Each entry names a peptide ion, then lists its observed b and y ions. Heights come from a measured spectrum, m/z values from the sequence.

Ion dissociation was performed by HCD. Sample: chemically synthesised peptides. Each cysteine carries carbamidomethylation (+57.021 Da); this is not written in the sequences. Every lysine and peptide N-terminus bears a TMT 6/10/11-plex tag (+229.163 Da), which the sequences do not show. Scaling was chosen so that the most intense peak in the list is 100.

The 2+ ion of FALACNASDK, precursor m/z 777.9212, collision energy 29
376.2757 100 y1
377.2386 29 b1
448.2757 40 b2
491.3027 5 y2
561.3598 56 b3
578.3347 16 y3
632.3969 32 b4
649.3718 12 y4
763.4147 16 y5
792.4276 14 b5
906.4705 13 b6
923.4454 28 y6
977.5076 15 b7
994.4825 42 y7
1064.5397 8 b8
1107.5665 23 y8
1178.6036 45 y9
1179.5665 67 b9

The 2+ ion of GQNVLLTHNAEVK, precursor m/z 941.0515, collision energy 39
287.1917 13 b1
376.2757 60 y1
415.2502 17 b2
475.3441 41 y2
529.2932 76 b3
603.8433 9 b9^2+
604.3867 21 y3
627.3744 8 y9^2+
628.3616 91 b4
639.3618 8 b10^2+
675.4238 30 y4
703.8831 9 b11^2+
741.4457 100 b5
789.4668 46 y5
854.5297 66 b6
926.5257 43 y6
955.5774 37 b7
1027.5734 37 y7
1092.6364 10 b8
1140.6575 18 y8
1206.6792 10 b9
1253.7415 20 y9
1406.7589 11 b11

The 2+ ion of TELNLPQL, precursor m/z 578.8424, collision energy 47
132.1019 6 y1
260.1605 8 y2
331.2179 22 b1
357.2133 10 y3
460.2605 100 b2
573.3445 57 b3
687.3875 90 b4
800.4716 8 b5

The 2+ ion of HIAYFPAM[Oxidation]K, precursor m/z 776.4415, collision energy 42
367.2291 100 b1
376.2757 26 y1
480.3132 45 b2
551.3503 49 b3
691.4010 7 y4
714.4136 32 b4
838.4694 2 y5
861.4821 14 b5
958.5348 1 b6
1029.5719 2 b7

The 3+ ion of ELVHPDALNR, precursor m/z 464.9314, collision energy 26
175.1190 3 y1
343.1850 100 y6^2+
354.7157 39 b4^2+
402.2459 3 y3
411.7145 11 y7^2+
460.7556 11 b6^2+
472.2969 13 b2
473.2831 21 y4
496.2741 5 b7^2+
552.8162 3 b8^2+
571.3653 74 b3
588.3100 18 y5
609.8376 3 b9^2+
685.3628 74 y6
708.4242 42 b4